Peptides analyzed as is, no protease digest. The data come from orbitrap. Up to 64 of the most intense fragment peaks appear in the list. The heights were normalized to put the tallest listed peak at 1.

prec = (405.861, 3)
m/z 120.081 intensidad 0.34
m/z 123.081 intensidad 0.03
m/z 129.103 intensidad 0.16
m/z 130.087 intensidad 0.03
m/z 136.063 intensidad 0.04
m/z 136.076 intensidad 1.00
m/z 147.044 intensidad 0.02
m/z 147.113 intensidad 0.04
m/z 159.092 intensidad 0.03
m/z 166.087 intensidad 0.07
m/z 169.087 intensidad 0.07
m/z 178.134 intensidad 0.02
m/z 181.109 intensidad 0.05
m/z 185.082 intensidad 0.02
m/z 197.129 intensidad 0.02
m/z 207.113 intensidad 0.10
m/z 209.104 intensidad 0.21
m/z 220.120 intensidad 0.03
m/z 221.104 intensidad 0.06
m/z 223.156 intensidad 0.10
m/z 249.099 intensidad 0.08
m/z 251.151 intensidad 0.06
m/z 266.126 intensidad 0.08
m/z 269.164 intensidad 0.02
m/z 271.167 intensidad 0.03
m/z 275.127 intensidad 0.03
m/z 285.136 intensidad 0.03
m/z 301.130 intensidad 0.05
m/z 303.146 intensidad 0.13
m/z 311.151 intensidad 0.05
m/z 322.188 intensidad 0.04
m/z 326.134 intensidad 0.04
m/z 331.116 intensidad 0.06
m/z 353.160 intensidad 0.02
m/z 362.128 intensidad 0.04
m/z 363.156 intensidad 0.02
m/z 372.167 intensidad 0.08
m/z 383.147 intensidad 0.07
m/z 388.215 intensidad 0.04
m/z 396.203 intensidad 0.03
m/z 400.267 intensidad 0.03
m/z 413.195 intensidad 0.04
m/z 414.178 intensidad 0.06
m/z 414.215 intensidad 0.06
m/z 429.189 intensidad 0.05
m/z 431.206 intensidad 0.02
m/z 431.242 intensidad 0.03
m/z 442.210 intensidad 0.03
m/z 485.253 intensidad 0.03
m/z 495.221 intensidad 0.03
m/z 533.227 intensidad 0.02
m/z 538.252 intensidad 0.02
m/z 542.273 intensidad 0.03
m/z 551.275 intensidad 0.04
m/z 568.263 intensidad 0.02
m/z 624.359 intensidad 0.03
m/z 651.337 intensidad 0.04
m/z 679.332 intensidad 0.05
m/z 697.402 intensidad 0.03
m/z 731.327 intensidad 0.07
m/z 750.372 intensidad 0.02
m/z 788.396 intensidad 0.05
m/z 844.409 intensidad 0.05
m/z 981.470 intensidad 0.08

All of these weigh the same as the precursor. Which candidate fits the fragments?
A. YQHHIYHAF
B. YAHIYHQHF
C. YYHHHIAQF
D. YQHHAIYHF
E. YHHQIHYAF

Answer: B

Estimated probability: 0.99
Fragment matches:
* 120.081 = immonium F
* 136.076 = immonium Y
* 166.087 = y1
* 181.109 = int. AH-CO
* 207.113 = a2
* 209.104 = int. AH
* 223.156 = int. HI-CO
* 251.151 = int. HI
* 266.126 = int. HQ
* 285.136 = y2-H2O
* 301.130 = int. YH
* 303.146 = y2
* 322.188 = int. AHI
* 372.167 = b3
* 413.195 = y3-H2O
* 414.178 = y3-NH3
* 414.215 = int. HIY
* 429.189 = int. YHQ
* 431.206 = y3
* 485.253 = b4
* 542.273 = int. IYHQ
* 551.275 = int. HIYH
* 568.263 = y4
* 731.327 = y5
* 844.409 = y6
* 981.470 = y7